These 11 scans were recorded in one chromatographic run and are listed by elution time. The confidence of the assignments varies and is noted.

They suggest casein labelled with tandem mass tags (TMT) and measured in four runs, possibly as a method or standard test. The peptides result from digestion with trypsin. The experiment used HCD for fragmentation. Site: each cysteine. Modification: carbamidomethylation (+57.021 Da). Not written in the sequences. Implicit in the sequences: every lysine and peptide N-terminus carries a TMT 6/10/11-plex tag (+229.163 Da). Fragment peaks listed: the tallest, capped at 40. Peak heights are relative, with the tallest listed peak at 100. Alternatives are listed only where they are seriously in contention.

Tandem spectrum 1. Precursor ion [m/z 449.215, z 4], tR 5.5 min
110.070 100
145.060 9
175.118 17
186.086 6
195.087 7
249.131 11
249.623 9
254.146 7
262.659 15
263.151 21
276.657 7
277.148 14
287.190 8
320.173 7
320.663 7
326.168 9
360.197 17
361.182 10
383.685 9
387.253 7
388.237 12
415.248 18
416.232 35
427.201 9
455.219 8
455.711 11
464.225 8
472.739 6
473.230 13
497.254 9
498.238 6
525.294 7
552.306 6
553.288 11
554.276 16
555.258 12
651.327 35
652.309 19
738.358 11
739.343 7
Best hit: GQHSSGSGQ[Deamidated]SPGHGQR (prob. 70%) or GQ[Deamidated]HSSGSGQSPGHGQR (prob. 15%) or GQHSSGSGQSPGHGQR at M+1 (prob. 5%)
Peak annotations, assuming the first: imm. H 110.070 | SG internal 145.060 | y1 175.118 | GQ internal 186.086 | GH internal 195.087 | y4++ 249.131 | b3++ 276.657 | b1 287.190 | b4++ 320.173 | y6++ 326.168 | y3 360.197 | b6-NH3++ 383.685 | a2 387.253 | b2 415.248 | b7-NH3++ 427.201 | b8-H2O++ 455.219 | b8-NH3++ 455.711 | b8++ 464.225 | y4 497.254 | b3 552.306 | y5 554.276 | y6 651.327 | y7 738.358

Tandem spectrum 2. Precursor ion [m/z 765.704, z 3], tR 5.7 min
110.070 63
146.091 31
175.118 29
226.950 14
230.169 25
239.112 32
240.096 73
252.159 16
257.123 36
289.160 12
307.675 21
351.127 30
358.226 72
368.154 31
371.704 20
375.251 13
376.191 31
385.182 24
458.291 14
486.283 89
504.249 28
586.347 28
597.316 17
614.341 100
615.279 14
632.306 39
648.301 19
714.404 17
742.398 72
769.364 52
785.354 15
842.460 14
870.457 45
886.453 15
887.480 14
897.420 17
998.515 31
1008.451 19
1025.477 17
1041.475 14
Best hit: not identified

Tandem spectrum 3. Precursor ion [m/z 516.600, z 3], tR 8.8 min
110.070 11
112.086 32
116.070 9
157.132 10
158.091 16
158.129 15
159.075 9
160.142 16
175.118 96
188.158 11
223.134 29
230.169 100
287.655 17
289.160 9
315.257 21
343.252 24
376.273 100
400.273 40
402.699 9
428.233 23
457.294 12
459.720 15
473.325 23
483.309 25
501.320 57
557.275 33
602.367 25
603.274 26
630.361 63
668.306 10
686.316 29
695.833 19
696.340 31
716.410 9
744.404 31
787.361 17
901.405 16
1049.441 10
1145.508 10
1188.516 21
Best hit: IGTENTEENRR (prob. 99%)
Mods: only the fixed ones; Bond coverage: 8 of 10
Peak annotations: imm. R-NH3 112.086 | y1-NH3 158.091 | GT internal 159.075 | y1 175.118 | y3++ 223.134 | intact tag 230.169 | y4++ 287.655 | a1 315.257 | b1 343.252 | b2 400.273 | y6++ 402.699 | y3-NH3 428.233 | y7++ 459.720 | a3 473.325 | b3-H2O 483.309 | b3 501.320 | y4-NH3 557.275 | a4 602.367 | y10++ 603.274 | b4 630.361 | y5-NH3 686.316 | a5 716.410 | b5 744.404 | y6-NH3 787.361 | y7-NH3 901.405 | y10-NH3 1188.516

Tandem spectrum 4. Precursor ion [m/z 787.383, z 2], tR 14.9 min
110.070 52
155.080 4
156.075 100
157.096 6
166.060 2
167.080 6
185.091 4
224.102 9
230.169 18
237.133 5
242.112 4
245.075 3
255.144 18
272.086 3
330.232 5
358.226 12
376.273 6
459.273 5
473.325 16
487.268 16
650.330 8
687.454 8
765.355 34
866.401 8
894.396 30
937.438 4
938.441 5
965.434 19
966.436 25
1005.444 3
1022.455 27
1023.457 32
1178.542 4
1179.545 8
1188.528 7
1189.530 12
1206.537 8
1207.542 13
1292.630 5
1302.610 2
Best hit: QEYDEAGPSIVH (prob. 99%)
Mods: only the fixed ones; Bond coverage: 10 of 11
Peak annotations: imm. H 110.070 | GP internal 155.080 | y1 156.075 | PS-CO internal 157.096 | PS-H2O internal 167.080 | PS internal 185.091 | GPS-H2O internal 224.102 | intact tag 230.169 | y2-H2O 237.133 | GPS internal 242.112 | DE internal 245.075 | y2 255.144 | a1 330.232 | b1 358.226 | a2 459.273 | b2 487.268 | b3 650.330 | b4 765.355 | a5 866.401 | b5 894.396 | a6 937.438 | a6 isotope 938.441 | b6 965.434 | b7 1022.455 | b7 isotope 1023.457 | a9 1178.542 | b9-H2O 1188.528 | b9 1206.537

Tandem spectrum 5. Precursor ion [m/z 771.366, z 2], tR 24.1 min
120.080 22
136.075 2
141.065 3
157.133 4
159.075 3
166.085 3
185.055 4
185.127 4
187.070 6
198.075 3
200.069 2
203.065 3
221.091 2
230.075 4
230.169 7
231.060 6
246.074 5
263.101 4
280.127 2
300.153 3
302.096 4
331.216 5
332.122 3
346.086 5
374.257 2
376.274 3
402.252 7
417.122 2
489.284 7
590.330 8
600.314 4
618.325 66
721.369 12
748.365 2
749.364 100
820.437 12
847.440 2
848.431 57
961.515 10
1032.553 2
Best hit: TASEMVLADDNF (prob. 99%)
Mods: only the fixed ones; Bond coverage: 10 of 11
Peak annotations: imm. F 120.080 | AS-H2O internal 141.065 | LA-CO internal 157.133 | AS internal 159.075 | y1 166.085 | LA internal 185.127 | AD internal 187.070 | DD-CO internal 203.065 | DN internal 230.075 | intact tag 230.169 | DD internal 231.060 | y2-NH3 263.101 | y2 280.127 | LAD internal 300.153 | ADD internal 302.096 | b1 331.216 | a2 374.257 | b2 402.252 | b3 489.284 | a4 590.330 | b4-H2O 600.314 | b4 618.325 | a5 721.369 | b5 749.364 | a6 820.437 | b6 848.431 | b7 961.515 | b8 1032.553

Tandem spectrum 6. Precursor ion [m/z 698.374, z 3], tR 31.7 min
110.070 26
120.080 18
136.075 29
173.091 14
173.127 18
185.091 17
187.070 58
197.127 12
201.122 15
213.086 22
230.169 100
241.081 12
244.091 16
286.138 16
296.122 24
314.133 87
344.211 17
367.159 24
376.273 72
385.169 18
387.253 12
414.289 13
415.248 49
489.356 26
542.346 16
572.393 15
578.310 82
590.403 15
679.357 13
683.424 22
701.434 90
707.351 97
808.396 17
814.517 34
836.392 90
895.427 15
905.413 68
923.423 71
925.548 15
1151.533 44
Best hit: NAYEESLDQLE[Dehydrated]TLK (prob. 50%) or NAYEESLDQLET[Dehydrated]LK (prob. 40%)
Same sequence; the site is what is uncertain.
Peak annotations, assuming the first: imm. Y 136.075 | SL-CO internal 173.127 | E[Dehydrated]T-CO internal 185.091 | SL internal 201.122 | E[Dehydrated]T internal 213.086 | intact tag 230.169 | DQ internal 244.091 | b1 344.211 | y1 376.273 | a2 387.253 | b2 415.248 | y2 489.356 | y3-H2O 572.393 | b3 578.310 | y3 590.403 | a4 679.357 | y4-H2O 683.424 | y4 701.434 | b4 707.351 | a5 808.396 | y5 814.517 | b5 836.392 | a6 895.427 | b6-H2O 905.413 | b6 923.423 | y6-NH3 925.548 | b8 1151.533

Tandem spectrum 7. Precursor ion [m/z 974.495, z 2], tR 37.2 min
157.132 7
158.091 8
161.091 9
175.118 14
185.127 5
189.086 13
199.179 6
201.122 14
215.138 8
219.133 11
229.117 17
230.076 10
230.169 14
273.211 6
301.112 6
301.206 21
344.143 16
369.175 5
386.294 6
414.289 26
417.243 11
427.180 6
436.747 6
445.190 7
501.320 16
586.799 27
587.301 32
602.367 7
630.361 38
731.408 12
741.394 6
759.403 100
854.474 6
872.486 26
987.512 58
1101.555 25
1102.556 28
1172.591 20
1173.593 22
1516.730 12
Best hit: AISEELDNALN[Deamidated]DITSL (prob. 90%)
Mods: deamidation on N11; Bond coverage: 10 of 15
Peak annotations: AL-CO internal 157.132 | TS-CO internal 161.091 | AL internal 185.127 | TS internal 189.086 | y2-H2O 201.122 | IT internal 215.138 | y2 219.133 | LD internal 229.117 | DN internal 230.076 | intact tag 230.169 | a1 273.211 | DNA internal 301.112 | b1 301.206 | LN[Deamidated]D internal 344.143 | a2 386.294 | b2 414.289 | N[Deamidated]DIT internal 445.190 | b3 501.320 | a4 602.367 | b4 630.361 | a5 731.408 | b5-H2O 741.394 | b5 759.403 | b6-H2O 854.474 | b6 872.486 | b7 987.512 | b8 1101.555 | b8 isotope 1102.556 | b9 1172.591 | b9 isotope 1173.593

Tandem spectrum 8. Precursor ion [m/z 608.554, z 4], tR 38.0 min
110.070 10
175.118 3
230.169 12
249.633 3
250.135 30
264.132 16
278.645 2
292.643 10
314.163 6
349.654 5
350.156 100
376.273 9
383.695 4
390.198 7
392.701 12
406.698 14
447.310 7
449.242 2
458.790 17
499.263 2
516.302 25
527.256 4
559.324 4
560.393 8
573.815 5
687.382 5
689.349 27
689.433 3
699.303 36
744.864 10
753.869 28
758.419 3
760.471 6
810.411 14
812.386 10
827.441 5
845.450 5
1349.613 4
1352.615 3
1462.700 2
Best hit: CHGDLLECADDRAELAK (prob. 99%)
Mods: only the fixed ones; Bond coverage: 15 of 16
Peak annotations: imm. H 110.070 | intact tag 230.169 | b2++ 264.132 | b3++ 292.643 | b4++ 350.156 | y1 376.273 | b1 390.198 | b5++ 406.698 | y2 447.310 | y6++ 458.790 | a2 499.263 | y7++ 516.302 | b2 527.256 | y3 560.393 | y8++ 573.815 | y10++ 689.349 | y4 689.433 | b4 699.303 | y11-H2O++ 744.864 | y11++ 753.869 | y5 760.471 | y12++ 810.411 | b5 812.386

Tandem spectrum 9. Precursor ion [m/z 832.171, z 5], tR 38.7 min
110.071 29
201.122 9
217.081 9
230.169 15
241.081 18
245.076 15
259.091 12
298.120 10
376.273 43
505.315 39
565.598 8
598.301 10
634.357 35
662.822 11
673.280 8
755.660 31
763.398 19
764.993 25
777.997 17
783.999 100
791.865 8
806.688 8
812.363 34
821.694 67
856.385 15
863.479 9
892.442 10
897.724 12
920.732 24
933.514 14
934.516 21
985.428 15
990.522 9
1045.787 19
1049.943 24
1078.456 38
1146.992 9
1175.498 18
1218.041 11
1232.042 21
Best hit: QRQEAHSEEEEEEEEGHGLPMSLEDEEEEEK at M+1 (prob. 99%)
Mods: only the fixed ones; Bond coverage: 17 of 30
Peak annotations: imm. H 110.071 | SL internal 201.122 | SE internal 217.081 | intact tag 230.169 | EE-H2O internal 241.081 | ED internal 245.076 | EE internal 259.091 | y1 376.273 | y2 505.315 | b8++ 598.301 | y3 634.357 | b9++ 662.822 | PMSLED internal 673.280 | y4 763.398 | b17+++ 764.993 | b18+++ 783.999 | b11++ 791.865 | b19+++ 821.694 | b12++ 856.385 | y5 892.442 | b21+++ 897.724 | b14++ 985.428 | b25+++ 1045.787 | b15++ 1049.943 | b16++ 1078.456 | b17++ 1146.992 | b18++ 1175.498 | b19++ 1232.042

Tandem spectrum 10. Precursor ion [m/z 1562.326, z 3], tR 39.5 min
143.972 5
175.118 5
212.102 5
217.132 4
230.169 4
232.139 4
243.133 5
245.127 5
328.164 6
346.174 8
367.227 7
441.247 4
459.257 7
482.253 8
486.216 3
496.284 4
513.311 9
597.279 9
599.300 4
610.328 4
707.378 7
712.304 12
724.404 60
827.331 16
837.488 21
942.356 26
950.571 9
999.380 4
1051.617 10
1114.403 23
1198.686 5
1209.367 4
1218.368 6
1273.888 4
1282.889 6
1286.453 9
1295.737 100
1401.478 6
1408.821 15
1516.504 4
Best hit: HDDDDDGDGDDDDDDNDDDDEILEENLLPFTIIPNPLAGR at M+1 (prob. 95%)
Mods: only the fixed ones; Bond coverage: 23 of 39
Peak annotations: y1 175.118 | PN internal 212.102 | PF-CO internal 217.132 | intact tag 230.169 | y2 232.139 | EI internal 243.133 | PF internal 245.127 | PFT-H2O internal 328.164 | PFT internal 346.174 | b1 367.227 | LPFT internal 459.257 | b2 482.253 | LEEN internal 486.216 | y5-NH3 496.284 | y5 513.311 | b3 597.279 | y6-NH3 610.328 | y7-NH3 707.378 | b4 712.304 | y7 724.404 | b5 827.331 | y8 837.488 | b6 942.356 | y9 950.571 | b7 999.380 | y10 1051.617 | b8 1114.403 | y11 1198.686 | b20-H2O++ 1209.367 | b20++ 1218.368 | b21-H2O++ 1273.888 | b21++ 1282.889 | b10 1286.453 | y12 1295.737 | b11 1401.478 | y13 1408.821 | b12 1516.504

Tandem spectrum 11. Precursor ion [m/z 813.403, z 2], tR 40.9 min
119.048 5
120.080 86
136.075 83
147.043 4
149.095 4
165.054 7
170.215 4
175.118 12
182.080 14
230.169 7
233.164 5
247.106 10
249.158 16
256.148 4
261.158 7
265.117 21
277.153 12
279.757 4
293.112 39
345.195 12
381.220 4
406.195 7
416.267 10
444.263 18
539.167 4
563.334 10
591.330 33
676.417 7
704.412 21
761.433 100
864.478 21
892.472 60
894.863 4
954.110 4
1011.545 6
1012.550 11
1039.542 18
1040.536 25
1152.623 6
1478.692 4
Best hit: DVFLGMFLYEY (prob. 99%)
Mods: only the fixed ones; Bond coverage: 9 of 10
Peak annotations: imm. F 120.080 | imm. Y 136.075 | y1 182.080 | intact tag 230.169 | FL-CO internal 233.164 | LY-CO internal 249.158 | FL internal 261.158 | LY internal 277.153 | y2-H2O 293.112 | b1 345.195 | LYE internal 406.195 | a2 416.267 | b2 444.263 | a3 563.334 | b3 591.330 | a4 676.417 | b4 704.412 | b5 761.433 | a6 864.478 | b6 892.472 | a7 1011.545 | b7 1039.542 | b8 1152.623